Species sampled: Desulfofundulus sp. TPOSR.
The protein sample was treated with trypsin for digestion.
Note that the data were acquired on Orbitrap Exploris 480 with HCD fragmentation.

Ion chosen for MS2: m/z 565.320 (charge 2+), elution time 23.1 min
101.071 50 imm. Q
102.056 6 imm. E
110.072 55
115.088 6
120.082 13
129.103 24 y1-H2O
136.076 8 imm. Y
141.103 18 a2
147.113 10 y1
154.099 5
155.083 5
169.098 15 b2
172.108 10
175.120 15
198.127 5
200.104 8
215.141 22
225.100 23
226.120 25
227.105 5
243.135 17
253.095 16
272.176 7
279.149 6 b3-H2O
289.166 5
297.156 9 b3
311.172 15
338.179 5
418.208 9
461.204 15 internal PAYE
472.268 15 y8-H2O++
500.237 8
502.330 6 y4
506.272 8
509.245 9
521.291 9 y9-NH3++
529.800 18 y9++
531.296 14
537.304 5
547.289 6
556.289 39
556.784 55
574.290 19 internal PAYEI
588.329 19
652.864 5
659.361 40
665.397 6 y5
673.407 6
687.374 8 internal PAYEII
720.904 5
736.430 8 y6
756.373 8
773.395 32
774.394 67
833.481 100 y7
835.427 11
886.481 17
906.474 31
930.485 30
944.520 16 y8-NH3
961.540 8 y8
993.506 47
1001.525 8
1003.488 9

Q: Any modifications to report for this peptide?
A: None.

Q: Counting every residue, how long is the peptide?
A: Peptide length = 10 residues.

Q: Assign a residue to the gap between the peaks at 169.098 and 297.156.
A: The step is 128.058; glutamine (Q) has residue mass 128.059 and matches it.

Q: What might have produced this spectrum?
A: APQPAYEIIK
Conf.: very high

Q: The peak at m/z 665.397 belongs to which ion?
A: Peak at m/z 665.397, assigned y5: the last 5 residues (YEIIK), charge 1+.